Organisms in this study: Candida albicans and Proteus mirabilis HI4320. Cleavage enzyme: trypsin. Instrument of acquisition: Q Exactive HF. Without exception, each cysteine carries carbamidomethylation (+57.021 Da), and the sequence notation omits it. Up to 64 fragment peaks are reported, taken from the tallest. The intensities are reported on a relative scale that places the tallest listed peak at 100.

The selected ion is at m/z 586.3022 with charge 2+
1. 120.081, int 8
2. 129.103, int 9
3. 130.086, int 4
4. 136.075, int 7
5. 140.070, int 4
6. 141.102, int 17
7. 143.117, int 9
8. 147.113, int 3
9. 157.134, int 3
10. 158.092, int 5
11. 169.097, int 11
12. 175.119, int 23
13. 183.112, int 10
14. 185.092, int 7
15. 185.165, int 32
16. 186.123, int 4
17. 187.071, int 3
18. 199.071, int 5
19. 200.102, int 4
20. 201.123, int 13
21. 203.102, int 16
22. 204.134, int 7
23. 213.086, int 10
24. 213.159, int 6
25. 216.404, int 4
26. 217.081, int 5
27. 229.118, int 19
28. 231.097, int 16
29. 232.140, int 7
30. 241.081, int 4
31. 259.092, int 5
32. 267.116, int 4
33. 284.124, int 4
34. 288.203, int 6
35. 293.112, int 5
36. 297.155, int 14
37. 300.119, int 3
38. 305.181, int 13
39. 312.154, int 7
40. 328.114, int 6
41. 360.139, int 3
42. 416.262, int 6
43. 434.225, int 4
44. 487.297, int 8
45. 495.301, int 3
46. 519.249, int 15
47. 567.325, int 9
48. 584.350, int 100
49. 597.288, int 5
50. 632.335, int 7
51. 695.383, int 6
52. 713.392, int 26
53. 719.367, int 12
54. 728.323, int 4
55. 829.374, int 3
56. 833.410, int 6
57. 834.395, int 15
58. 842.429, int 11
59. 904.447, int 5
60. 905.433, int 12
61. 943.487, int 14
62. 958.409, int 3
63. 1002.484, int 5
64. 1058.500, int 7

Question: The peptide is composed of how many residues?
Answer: A total of 10 residues.

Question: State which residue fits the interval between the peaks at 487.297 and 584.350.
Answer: The gap comes to 97.053. The residue that fits is proline (P), residue mass 97.053.

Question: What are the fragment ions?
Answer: 175.119 is y1, 288.203 is y2, 416.262 is y3, 487.297 is y4, 584.350 is y5, 713.392 is y6, 842.429 is y7, 943.487 is y8, 1058.500 is y9, 229.118 is b2, 158.092 is y1-NH3, 567.325 is y5-NH3, 695.383 is y6-H2O, 312.154 is b3-H2O, 201.123 is a2, 141.102 is internal PA-CO, 169.097 is internal PA, 199.071 is internal DT-H2O, 200.102 is internal AQ, 203.102 is internal TE-CO, 213.086 is internal TE-H2O, 217.081 is internal DT, 231.097 is internal TE, 241.081 is internal EE-H2O, 259.092 is internal EE, 297.155 is internal PAQ, 360.139 is internal TEE

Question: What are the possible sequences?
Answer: LDTEEPAQLR
Confidence: firm
Probable co-eluting peptide: VIETMYETGK (2+, m/z 585.79): 147.113 is y1, 204.134 is y2, 213.159 is b2, 305.181 is y3, 434.225 is y4, 597.288 is y5, 728.323 is y6, 829.374 is y7